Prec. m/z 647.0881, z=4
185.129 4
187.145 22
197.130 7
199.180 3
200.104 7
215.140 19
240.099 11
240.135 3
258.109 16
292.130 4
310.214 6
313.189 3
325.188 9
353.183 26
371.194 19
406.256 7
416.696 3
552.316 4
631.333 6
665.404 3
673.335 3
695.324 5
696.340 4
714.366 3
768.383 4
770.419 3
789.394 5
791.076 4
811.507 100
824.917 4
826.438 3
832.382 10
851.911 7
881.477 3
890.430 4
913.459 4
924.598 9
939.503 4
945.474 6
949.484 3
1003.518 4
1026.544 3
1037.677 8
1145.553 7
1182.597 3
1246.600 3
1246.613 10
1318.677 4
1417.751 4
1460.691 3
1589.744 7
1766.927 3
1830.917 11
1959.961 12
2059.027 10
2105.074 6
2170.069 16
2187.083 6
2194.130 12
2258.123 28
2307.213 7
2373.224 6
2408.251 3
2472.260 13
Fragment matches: {"187.15": "a2", "197.13": "b2-H2O", "215.14": "b2", "310.21": "b3-H2O", "313.19": "int LAQ", "416.70": "y6++", "673.34": "y11++", "695.32": "y5", "768.38": "y6-CH4SO", "791.08": "y20+++", "832.38": "y6", "851.91": "y14++", "945.47": "y7", "1145.55": "y9", "1182.60": "y10-CH4SO", "1246.60": "y10", "1460.69": "y12", "1589.74": "y13", "1766.93": "y15-CH4SO", "1830.92": "y15", "1959.96": "y16", "2059.03": "y17", "2170.07": "y18-NH3", "2187.08": "y18", "2194.13": "y19-CH4SO", "2258.12": "y19", "2307.21": "y20-CH4SO", "2408.25": "y21-CH4SO", "2472.26": "y21"}
Best match: LTLAQVEKLEDVTAELHQM[Oxidation]C[Carbamidomethyl]LK
Estimated confidence: 99%
Next best: none in contention
Molecular formula: C111H189N29O37S2 | Calculated mass: 2584.3241 Da | Precursor mass error: -0.3 ppm | Backbone bonds with an ion: 16 of 21 | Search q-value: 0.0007 | Neutral mass: 2584.323 Da

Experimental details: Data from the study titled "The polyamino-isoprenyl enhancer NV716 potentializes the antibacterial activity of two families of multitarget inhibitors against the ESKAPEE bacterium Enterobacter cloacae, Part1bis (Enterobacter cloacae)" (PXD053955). Material from Enterobacter cloacae was analysed. Recorded for this sample: strain: ATCC 23355; material: cell lysate; extract: streptavidin enrichment of click-labelled proteins. Peptides were produced with trypsin as the protease. The peptides were measured on Q Exactive Plus. Note that fragments of known charge are reported as if singly charged.